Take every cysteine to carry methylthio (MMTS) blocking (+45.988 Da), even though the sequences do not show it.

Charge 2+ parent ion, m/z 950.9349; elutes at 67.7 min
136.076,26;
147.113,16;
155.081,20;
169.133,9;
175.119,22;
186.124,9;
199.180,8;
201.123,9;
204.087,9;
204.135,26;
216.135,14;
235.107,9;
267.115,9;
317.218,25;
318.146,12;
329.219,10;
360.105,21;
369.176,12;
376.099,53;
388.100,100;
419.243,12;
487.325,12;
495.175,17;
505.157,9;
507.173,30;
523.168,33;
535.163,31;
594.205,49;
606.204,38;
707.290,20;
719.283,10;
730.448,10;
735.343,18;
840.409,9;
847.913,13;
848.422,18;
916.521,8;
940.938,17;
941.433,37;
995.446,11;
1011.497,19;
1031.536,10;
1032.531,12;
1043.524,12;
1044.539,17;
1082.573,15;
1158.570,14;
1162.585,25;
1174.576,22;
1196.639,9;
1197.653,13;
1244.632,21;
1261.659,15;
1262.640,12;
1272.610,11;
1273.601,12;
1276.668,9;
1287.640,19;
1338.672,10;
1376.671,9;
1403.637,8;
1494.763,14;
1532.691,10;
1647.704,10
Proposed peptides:
- GPVDEMNFYISNDMIR [99%]
Chemical formula: C82H125N21O27S2
Error: +3.0 ppm
Matched intensity: 17%
Cleavages seen: 11 of 15
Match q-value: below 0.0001
Protein's organism: Diaphorina citri
Observed mass: 1899.855 Da
Order taken from the database: G1-P2, S11-D13, M14-I15
Peak assignments: {"175.119": "y1", "419.243": "y3", "735.343": "y6", "848.422": "y7", "1011.497": "y8", "1158.570": "y9", "1272.610": "y10", "1403.637": "y11", "1532.691": "y12", "1647.704": "y13", "155.081": "b2", "369.176": "b4", "136.076": "Y immonium"}

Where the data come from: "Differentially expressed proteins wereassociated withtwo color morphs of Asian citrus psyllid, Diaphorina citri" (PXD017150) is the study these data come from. Species sampled: Diaphorina citri. Digestion: trypsin. Data were collected on Q Exactive.